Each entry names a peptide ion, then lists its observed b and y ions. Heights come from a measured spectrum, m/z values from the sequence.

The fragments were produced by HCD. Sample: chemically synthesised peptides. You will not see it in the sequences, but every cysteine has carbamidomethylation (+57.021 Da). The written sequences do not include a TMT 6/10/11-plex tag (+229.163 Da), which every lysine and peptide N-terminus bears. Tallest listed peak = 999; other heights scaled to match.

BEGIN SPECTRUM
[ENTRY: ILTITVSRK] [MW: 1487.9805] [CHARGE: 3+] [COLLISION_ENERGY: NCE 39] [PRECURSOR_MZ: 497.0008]
> 310.208 / 100 y3^2
> 343.254 / 599 b1
> 376.276 / 799 y1
> 456.338 / 400 b2
> 517.332 / 300 y7^2
> 557.386 / 999 b3
> 573.874 / 899 y8^2
> 670.470 / 400 b4
> 771.518 / 200 b5
END SPECTRUM

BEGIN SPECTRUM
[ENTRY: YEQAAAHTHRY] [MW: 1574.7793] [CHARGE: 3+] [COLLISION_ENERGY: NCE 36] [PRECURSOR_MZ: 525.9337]
> 182.081 / 20 y1
> 338.182 / 100 y2
> 357.178 / 160 y5^2
> 392.696 / 20 y6^2
> 393.234 / 160 b1
> 428.215 / 30 y7^2
> 463.733 / 20 y8^2
> 475.241 / 350 y3
> 500.756 / 20 b7^2
> 522.276 / 579 b2
> 551.280 / 90 b8^2
> 576.289 / 879 y4
> 650.335 / 999 b3
> 713.348 / 519 y5
> 721.372 / 959 b4
> 784.385 / 480 y6
> 792.409 / 819 b5
> 855.422 / 260 y7
> 863.446 / 639 b6
> 926.459 / 120 y8
> 1000.505 / 20 b7
> 1054.518 / 30 y9
> 1183.560 / 20 y10
END SPECTRUM

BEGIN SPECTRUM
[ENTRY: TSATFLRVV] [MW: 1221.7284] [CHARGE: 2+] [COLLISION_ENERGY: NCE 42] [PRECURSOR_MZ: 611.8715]
> 118.086 / 50 y1
> 217.155 / 180 y2
> 331.218 / 300 b1
> 373.256 / 130 y3
> 418.250 / 210 b2
> 486.340 / 80 y4
> 489.287 / 370 b3
> 503.798 / 519 b7^2
> 553.332 / 50 b8^2
> 590.335 / 999 b4
> 633.408 / 70 y5
> 734.456 / 70 y6
> 737.403 / 729 b5
> 805.493 / 90 y7
> 850.487 / 220 b6
> 892.525 / 190 y8
END SPECTRUM

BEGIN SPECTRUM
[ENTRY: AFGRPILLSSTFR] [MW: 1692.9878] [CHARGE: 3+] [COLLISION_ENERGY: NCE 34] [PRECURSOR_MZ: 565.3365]
> 175.119 / 420 y1
> 301.207 / 100 b1
> 322.187 / 40 y2
> 331.203 / 999 b4^2
> 355.695 / 10 y6^2
> 379.729 / 10 b5^2
> 423.235 / 20 y3
> 436.271 / 40 b6^2
> 448.276 / 90 b2
> 492.813 / 90 b7^2
> 505.297 / 110 b3
> 510.267 / 70 y4
> 517.306 / 50 y9^2
> 549.355 / 140 b8^2
> 592.871 / 110 b9^2
> 597.299 / 310 y5
> 623.867 / 30 y11^2
> 636.387 / 200 b10^2
> 661.398 / 30 b4
> 686.911 / 380 b11^2
> 697.401 / 130 y12^2
> 710.383 / 280 y6
> 760.445 / 180 b12^2
> 823.467 / 220 y7
> 936.551 / 40 y8
> 1033.604 / 380 y9
> 1372.815 / 10 b11
END SPECTRUM

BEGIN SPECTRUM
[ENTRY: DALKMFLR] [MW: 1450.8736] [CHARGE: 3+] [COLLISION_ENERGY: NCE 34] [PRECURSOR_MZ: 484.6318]
> 175.119 / 819 y1
> 288.203 / 40 y2
> 345.197 / 190 b1
> 416.234 / 80 b2
> 435.271 / 30 y3
> 443.792 / 559 b4^2
> 462.289 / 60 y5^2
> 509.312 / 759 b5^2
> 518.831 / 70 y6^2
> 529.318 / 50 b3
> 554.349 / 549 y7^2
> 566.312 / 40 y4
> 582.846 / 999 b6^2
> 639.388 / 629 b7^2
END SPECTRUM

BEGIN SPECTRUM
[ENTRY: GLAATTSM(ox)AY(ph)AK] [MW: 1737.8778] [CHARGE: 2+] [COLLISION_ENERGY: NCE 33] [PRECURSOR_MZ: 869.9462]
> 287.192 / 390 b1
> 376.276 / 879 y1
> 400.276 / 839 b2
> 447.313 / 400 y2
> 471.313 / 999 b3
> 542.350 / 939 b4
> 643.398 / 619 b5
> 690.343 / 250 y3
> 744.445 / 470 b6
> 761.380 / 380 y4
> 831.477 / 380 b7
> 908.415 / 100 y5
> 978.513 / 90 b8
> 995.447 / 160 y6
> 1049.550 / 50 b9
> 1096.495 / 150 y7
> 1197.542 / 180 y8
> 1268.579 / 150 y9
> 1292.579 / 70 b10
> 1339.617 / 100 y10
> 1363.617 / 80 b11
END SPECTRUM

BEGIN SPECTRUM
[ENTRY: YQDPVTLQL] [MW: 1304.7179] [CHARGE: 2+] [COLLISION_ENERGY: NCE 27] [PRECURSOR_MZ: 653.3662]
> 132.102 / 29 y1
> 260.160 / 514 y2
> 373.245 / 128 y3
> 393.234 / 29 b1
> 474.292 / 57 y4
> 521.292 / 57 b2
> 636.319 / 628 b3
> 670.413 / 29 y6
> 733.372 / 143 b4
> 832.440 / 999 b5
> 933.488 / 742 b6
> 1046.572 / 542 b7
END SPECTRUM

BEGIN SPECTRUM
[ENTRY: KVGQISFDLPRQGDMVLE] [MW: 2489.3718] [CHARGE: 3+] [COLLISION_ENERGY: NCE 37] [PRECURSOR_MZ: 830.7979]
> 148.060 / 110 y1
> 261.145 / 140 y2
> 294.218 / 60 b1^2
> 343.752 / 50 b2^2
> 372.263 / 80 b3^2
> 436.292 / 370 b4^2
> 492.834 / 130 b5^2
> 536.350 / 200 b6^2
> 587.428 / 80 b1
> 609.884 / 30 b7^2
> 667.398 / 999 b8^2
> 686.497 / 30 b2
> 723.940 / 110 b9^2
> 850.517 / 20 b11^2
> 871.577 / 50 b4
> 984.661 / 20 b5
> 1000.570 / 240 b14^2
> 1044.514 / 70 y9
> 1066.090 / 120 b15^2
> 1071.693 / 30 b6
> 1115.625 / 60 b16^2
> 1157.598 / 110 y10
> 1272.625 / 20 y11
> 1333.788 / 60 b8
> 1419.694 / 20 y12
> 1446.872 / 10 b9
> 1506.726 / 40 y13
END SPECTRUM

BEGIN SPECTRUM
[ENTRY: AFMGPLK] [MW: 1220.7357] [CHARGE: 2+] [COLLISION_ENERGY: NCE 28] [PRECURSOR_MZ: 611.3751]
> 301.207 / 859 b1
> 376.276 / 480 y1
> 448.276 / 759 b2
> 461.275 / 40 y6^2
> 489.360 / 30 y2
> 579.316 / 729 b3
> 586.413 / 539 y3
> 636.338 / 480 b4
> 643.434 / 999 y4
> 774.474 / 450 y5
> 846.474 / 110 b6
> 921.543 / 450 y6
END SPECTRUM